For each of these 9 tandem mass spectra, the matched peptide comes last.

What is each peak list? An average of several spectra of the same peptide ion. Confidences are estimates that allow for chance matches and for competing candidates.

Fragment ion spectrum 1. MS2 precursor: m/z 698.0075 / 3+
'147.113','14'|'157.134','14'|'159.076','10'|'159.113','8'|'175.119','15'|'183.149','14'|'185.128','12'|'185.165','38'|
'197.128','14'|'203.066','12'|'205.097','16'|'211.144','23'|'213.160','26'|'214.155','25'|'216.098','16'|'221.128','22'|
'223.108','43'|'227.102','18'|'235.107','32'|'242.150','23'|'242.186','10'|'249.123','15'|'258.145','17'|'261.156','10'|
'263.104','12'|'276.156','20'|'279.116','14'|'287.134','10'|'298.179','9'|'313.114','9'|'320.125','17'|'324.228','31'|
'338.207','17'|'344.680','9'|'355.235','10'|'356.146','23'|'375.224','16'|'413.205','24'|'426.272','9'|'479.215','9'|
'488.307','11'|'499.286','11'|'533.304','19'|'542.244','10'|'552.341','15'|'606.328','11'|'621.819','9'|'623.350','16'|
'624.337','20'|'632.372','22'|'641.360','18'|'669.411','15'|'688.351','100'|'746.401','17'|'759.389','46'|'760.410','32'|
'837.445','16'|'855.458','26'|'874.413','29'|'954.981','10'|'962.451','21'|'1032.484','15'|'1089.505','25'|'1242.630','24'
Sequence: QIIAN(+0.98)TVDFGASDAPLSDEK
How sure: confident
Modifications: deamidation on N5
Formula: C90H142N22O35
Species: Escherichia coli
Assigned peaks:
147.113: y1
214.155: a2
216.098: internal GAS
242.150: b2
258.145: y2-H2O
276.156: y2
298.179: internal PLS
320.125: internal DFG
338.207: b3-NH3
344.680: y6²⁺
355.235: b3
413.205: internal PLSD
426.272: b4
542.244: internal PLSDE
624.337: b6-H2O
688.351: y6
759.389: y7
874.413: y8
1032.484: y10
1089.505: y11

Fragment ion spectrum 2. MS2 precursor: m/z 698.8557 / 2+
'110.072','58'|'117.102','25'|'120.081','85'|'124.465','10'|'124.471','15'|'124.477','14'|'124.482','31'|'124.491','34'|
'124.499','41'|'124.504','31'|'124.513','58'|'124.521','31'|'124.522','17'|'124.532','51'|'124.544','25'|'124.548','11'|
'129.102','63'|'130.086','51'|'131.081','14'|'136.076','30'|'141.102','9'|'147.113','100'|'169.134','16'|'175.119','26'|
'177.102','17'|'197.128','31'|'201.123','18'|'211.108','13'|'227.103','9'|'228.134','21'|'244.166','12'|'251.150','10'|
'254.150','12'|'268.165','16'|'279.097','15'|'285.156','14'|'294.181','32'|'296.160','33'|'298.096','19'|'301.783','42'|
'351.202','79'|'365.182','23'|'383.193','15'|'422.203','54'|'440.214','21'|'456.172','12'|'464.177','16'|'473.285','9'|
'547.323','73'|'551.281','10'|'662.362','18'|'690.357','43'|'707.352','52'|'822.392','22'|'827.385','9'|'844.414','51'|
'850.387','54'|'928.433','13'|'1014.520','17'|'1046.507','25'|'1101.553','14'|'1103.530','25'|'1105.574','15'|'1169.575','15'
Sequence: Q(-17.03)LASGLHC(+57.02)PVGFK
How sure: confident
Modifications: cyclisation to pyroglutamate on Q1 and carbamidomethylation on C8
Formula: C63H97N17O17S
Assigned peaks:
110.072: immonium H
120.081: immonium F
129.102: y1-H2O
130.086: y1-NH3
147.113: y1
197.128: a2
251.150: internal LH
254.150: internal PVG
268.165: a3
294.181: y2
296.160: b3
298.096: internal HC(+57.02)
351.202: y3
365.182: b4-H2O
383.193: b4
422.203: b5-H2O
440.214: b5
547.323: y5
551.281: y10²⁺
662.362: a7
690.357: b7
707.352: y6
822.392: a8
827.385: y7-NH3
844.414: y7
850.387: b8
1014.520: y9
1046.507: b10
1101.553: y10
1103.530: b11

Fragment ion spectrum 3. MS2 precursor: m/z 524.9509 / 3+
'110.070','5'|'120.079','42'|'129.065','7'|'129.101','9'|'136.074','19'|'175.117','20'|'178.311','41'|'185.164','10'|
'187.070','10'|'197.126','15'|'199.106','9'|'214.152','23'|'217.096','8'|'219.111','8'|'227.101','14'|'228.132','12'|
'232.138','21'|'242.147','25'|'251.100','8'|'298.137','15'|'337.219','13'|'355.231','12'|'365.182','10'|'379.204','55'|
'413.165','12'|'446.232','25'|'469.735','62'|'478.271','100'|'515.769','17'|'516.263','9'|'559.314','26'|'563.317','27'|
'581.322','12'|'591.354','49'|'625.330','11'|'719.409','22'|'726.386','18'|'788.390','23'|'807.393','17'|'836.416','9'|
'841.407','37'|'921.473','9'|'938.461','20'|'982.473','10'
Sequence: QILPEAN(+0.98)SQIVGFR
How sure: confident
Modifications: deamidation on N7
Formula: C70H113N19O22
Species: Escherichia coli
Assigned peaks:
120.079: immonium F
175.117: y1
187.070: internal AN(+0.98)
199.106: internal PE-CO
214.152: a2
227.101: internal PE
242.147: b2
298.137: internal PEA
337.219: b3-H2O
355.231: b3
379.204: y3
413.165: internal PEAN(+0.98)
478.271: y4
563.317: b5-H2O
581.322: b5
591.354: y5
719.409: y6
921.473: y8
982.473: b9

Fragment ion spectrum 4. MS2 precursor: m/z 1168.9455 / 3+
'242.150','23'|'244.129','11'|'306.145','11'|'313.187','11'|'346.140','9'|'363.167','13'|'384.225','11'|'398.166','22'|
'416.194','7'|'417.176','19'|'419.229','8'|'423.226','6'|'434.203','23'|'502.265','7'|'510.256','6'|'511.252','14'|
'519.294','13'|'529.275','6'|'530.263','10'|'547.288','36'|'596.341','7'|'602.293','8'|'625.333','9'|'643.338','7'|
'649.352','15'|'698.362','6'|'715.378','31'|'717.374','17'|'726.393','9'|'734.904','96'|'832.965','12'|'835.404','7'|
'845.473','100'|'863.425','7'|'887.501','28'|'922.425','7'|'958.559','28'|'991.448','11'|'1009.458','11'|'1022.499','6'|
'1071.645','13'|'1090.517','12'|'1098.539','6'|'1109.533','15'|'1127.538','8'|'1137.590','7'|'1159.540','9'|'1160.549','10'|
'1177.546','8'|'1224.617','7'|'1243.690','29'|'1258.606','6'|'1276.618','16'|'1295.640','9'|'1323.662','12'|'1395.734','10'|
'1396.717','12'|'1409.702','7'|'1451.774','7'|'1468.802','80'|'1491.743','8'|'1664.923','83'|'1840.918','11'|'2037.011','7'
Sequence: QAYALPAPPDLSGGAGTSSVPVPQGDILPVSNSTLK
How sure: probable
Modifications: none
Formula: C155H250N40O52
Assigned peaks:
306.145: internal AYA
346.140: b3-NH3
363.167: b3
398.166: internal PQGD
416.194: b4-H2O
417.176: b4-NH3
419.229: internal AYAL
423.226: internal PPDL
434.203: b4
510.256: internal PPDLS
511.252: internal PQGDI
519.294: a5
529.275: b5-H2O
530.263: b5-NH3
547.288: b5
649.352: y6
715.378: b7
726.393: y14-NH3²⁺
734.904: y14²⁺
832.965: y16²⁺
845.473: y8
958.559: y9
1071.645: y10
1137.590: b11
1224.617: b12
1243.690: y12
1395.734: y29²⁺
1409.702: b15
1451.774: y14-NH3
1468.802: y14
1664.923: y16
1840.918: b20

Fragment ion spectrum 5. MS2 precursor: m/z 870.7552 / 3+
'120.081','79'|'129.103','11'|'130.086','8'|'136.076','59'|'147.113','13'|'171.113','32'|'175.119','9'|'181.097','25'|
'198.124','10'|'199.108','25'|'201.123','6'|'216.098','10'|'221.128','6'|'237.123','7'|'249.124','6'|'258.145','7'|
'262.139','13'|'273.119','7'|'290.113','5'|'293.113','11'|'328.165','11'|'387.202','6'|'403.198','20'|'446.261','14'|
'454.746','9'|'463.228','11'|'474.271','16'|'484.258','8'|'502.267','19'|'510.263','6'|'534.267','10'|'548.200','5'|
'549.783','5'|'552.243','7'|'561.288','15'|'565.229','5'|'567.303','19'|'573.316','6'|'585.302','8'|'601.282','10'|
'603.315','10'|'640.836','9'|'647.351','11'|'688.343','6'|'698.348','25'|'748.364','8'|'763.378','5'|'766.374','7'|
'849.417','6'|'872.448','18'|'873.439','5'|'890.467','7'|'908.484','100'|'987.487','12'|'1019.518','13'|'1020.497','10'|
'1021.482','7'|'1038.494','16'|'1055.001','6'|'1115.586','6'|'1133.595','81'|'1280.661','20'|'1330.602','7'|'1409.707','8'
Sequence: PTFGVTYTGNYEFPQPLHDALDK
How sure: confident
Modifications: none
Formula: C121H172N28O37
Assigned peaks:
120.081: immonium F
129.103: y1-H2O
130.086: y1-NH3
136.076: immonium Y
147.113: y1
171.113: a2
181.097: b2-H2O
199.108: b2
201.123: internal VT
221.128: internal TF-CO
249.124: internal TF
258.145: internal GVT
262.139: y2
273.119: internal TGN
293.113: internal YE
328.165: b3-H2O
403.198: b4
446.261: y4
454.746: y8²⁺
463.228: internal PLHD
474.271: a5
484.258: b5-H2O
502.267: b5
510.263: y9-NH3²⁺
534.267: internal PLHDA
561.288: y5
567.303: y10²⁺
573.316: internal PQPLH
585.302: b6-H2O
603.315: b6
640.836: y11²⁺
647.351: internal PLHDAL
688.343: internal PQPLHD
698.348: y6
748.364: b7-H2O
766.374: b7
849.417: b8-H2O
890.467: y8-H2O
908.484: y8
1019.518: y9-NH3
1038.494: b10
1055.001: y18²⁺
1115.586: y10-H2O
1133.595: y10
1280.661: y11
1330.602: b12
1409.707: y12

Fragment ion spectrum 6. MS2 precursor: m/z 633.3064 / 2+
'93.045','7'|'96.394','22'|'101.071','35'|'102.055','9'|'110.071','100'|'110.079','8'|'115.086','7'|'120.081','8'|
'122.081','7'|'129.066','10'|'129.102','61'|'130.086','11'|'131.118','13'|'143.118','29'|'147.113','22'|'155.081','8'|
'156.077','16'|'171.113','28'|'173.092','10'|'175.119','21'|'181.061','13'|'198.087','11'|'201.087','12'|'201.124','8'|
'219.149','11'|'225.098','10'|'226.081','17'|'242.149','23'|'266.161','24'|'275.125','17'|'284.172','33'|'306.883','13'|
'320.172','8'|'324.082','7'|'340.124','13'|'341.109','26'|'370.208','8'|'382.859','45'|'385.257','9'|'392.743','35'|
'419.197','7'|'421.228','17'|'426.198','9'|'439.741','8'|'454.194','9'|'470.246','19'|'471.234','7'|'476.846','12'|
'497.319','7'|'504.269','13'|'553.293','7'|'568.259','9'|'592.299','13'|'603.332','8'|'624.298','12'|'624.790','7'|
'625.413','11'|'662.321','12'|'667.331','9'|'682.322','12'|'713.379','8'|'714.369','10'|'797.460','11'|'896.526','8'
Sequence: QNDLQVM(+15.99)HHK
How sure: confident
Modifications: oxidation on M7
Formula: C52H84N18O17S
Assigned peaks:
101.071: a1
110.071: immonium H
129.102: y1-H2O
130.086: y1-NH3
147.113: y1
225.098: b2-H2O
226.081: b2-NH3
266.161: y2-H2O
284.172: y2
340.124: b3-H2O
341.109: b3-NH3
421.228: y3
454.194: b4-NH3
504.269: y4-CH4SO
568.259: y4
603.332: y5-CH4SO
624.298: precursor-H2O²⁺
624.790: precursor-NH3²⁺
667.331: y5

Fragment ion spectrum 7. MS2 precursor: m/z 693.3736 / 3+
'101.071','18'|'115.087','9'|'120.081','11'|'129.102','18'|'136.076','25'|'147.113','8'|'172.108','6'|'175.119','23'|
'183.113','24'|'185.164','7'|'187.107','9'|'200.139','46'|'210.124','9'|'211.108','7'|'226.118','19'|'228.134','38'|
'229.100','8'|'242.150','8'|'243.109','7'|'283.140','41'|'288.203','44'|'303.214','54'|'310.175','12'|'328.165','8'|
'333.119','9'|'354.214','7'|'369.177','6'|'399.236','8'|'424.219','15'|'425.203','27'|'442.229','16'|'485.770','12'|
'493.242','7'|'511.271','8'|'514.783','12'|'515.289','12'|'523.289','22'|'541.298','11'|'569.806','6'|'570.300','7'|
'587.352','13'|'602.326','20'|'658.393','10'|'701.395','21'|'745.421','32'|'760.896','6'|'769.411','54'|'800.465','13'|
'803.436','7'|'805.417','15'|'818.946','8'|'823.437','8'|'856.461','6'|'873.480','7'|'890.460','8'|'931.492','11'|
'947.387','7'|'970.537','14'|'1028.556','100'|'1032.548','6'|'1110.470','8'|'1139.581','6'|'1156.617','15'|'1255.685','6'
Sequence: QVVDVPGQVQPMVVSPDKR
How sure: confident
Modifications: none
Formula: C90H152N26O28S
Species: Escherichia coli
Assigned peaks:
101.071: a1
175.119: y1
187.107: internal VS
200.139: a2
210.124: b2-H2O
211.108: b2-NH3
226.118: internal QP
228.134: b2
229.100: internal PM
283.140: internal PGQ
303.214: y2
310.175: b3-NH3
328.165: internal PMV
369.177: internal DVPG
424.219: b4-H2O
425.203: b4-NH3
442.229: b4
514.783: y9²⁺
515.289: y4
523.289: b5-H2O
541.298: b5
569.806: y10-H2O²⁺
570.300: y10-NH3²⁺
602.326: y5
701.395: y6
760.896: y14-NH3²⁺
769.411: y14²⁺
800.465: y7
805.417: b8-H2O
818.946: y15²⁺
823.437: b8
1028.556: y9
1032.548: b10-H2O
1139.581: y10-NH3
1156.617: y10
1255.685: y11

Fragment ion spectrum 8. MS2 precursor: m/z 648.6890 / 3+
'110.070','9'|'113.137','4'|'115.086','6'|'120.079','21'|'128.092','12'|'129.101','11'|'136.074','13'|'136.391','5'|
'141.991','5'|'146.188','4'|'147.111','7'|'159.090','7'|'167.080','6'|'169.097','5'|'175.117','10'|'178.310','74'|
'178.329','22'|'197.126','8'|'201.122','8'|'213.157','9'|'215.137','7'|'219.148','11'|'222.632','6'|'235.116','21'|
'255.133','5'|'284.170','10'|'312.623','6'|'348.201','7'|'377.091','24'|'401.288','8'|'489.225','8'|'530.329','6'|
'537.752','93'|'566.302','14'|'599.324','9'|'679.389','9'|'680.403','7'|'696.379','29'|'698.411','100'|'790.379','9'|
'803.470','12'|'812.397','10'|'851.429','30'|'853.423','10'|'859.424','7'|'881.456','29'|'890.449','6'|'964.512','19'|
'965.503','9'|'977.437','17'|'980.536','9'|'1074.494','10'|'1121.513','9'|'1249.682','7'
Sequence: PHIFAIGDIVGQPMLAHK
How sure: confident
Modifications: none
Formula: C90H142N24O22S
Species: Escherichia coli
Assigned peaks:
110.070: immonium H
120.079: immonium F
129.101: y1-H2O
147.111: y1
235.116: b2
284.170: y2
348.201: b3
566.302: b5
599.324: y5
679.389: b6
680.403: b6+i
696.379: y6
851.429: b8
881.456: y8
890.449: b17-H2O²⁺
964.512: b9
965.503: b9+i
980.536: y9

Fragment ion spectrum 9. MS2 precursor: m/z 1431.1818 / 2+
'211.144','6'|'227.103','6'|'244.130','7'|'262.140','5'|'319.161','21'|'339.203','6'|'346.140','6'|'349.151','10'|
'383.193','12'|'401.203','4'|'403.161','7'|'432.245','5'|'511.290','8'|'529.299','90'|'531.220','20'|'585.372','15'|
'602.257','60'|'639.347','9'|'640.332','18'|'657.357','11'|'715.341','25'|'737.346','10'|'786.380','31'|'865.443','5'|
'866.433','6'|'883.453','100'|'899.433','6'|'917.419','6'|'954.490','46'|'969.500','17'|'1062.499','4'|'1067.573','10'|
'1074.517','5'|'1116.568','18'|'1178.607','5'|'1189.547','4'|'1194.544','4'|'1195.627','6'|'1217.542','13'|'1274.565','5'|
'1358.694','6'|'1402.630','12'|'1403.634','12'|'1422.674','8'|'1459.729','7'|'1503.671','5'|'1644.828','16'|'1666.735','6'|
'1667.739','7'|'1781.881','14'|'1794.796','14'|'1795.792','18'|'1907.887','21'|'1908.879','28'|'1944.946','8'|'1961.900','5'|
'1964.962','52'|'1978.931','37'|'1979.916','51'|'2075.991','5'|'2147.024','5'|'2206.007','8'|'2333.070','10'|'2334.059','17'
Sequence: Q(-17.03)AYGQALAMYHGQTYQIAPEQPLGDK
How sure: confident
Modifications: cyclisation to pyroglutamate on Q1
Formula: C128H189N33O40S
Species: Escherichia coli
Assigned peaks:
211.144: internal PL
227.103: internal PE
244.130: y2-H2O
262.140: y2
319.161: y3
339.203: internal QPL
346.140: b3
349.151: internal YGQ
383.193: internal PLGD
403.161: b4
432.245: y4
511.290: y5-H2O
529.299: y5
531.220: b5
602.257: b6
639.347: y6-H2O
640.332: y6-NH3
657.357: y6
715.341: b7
786.380: b8
865.443: y8-H2O
866.433: y8-NH3
883.453: y8
917.419: b9
954.490: y9
1067.573: y10
1178.607: y11-NH3
1189.547: a11
1195.627: y11
1217.542: b11
1274.565: b12
1358.694: y12
1402.630: b13
1403.634: b13+i
1422.674: precursor-NH3²⁺
1503.671: b14
1644.828: y15
1666.735: b15
1667.739: b15+i
1781.881: y16
1794.796: b16
1795.792: b16+i
1907.887: b17
1908.879: b17+i
1944.946: y17
1961.900: b18-NH3
2147.024: y19
2333.070: b21
2334.059: b21+i

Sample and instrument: Organism of origin: Escherichia coli. The data were collected using HCD fragmentation.